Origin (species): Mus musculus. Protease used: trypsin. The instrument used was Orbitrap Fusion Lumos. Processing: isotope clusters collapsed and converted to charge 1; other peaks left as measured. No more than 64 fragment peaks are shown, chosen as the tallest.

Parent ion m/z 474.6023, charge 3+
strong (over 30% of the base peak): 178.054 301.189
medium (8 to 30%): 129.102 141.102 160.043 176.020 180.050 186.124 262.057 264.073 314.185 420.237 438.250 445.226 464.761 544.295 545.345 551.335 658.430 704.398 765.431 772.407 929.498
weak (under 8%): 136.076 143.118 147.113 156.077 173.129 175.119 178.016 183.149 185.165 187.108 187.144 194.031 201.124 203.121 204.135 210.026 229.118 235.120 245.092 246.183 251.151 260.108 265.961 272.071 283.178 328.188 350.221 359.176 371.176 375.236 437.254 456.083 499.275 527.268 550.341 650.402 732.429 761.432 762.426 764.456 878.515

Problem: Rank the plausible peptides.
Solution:
* (+57.02)-KQMVIDVLHPGK (prob. 85%)

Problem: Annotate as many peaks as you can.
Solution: y1 at 147.11, y2 at 204.14, y3 at 301.19, y4 at 438.25, y5 at 551.34, y6 at 650.40, y7 at 765.43, y8 at 878.52, b1 at 186.12, b2 at 314.19, b3 at 445.23, b4 at 544.30, b6 at 772.41, y1-H2O at 129.10, y2-NH3 at 187.11, y3-H2O at 283.18, y4-H2O at 420.24, b4-NH3 at 527.27, internal VID at 328.19, internal VLH at 350.22, internal QMV at 359.18

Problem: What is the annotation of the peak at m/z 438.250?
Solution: Peak at m/z 438.250, assigned y4: the last 4 residues (HPGK), charge 1+.

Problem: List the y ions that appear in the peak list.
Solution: y1, y2, y3, y4, y5, y6, y7 and y8.

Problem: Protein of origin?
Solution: Small ribosomal subunit protein eS24 (Rps24, P62849), residues 21 to 32.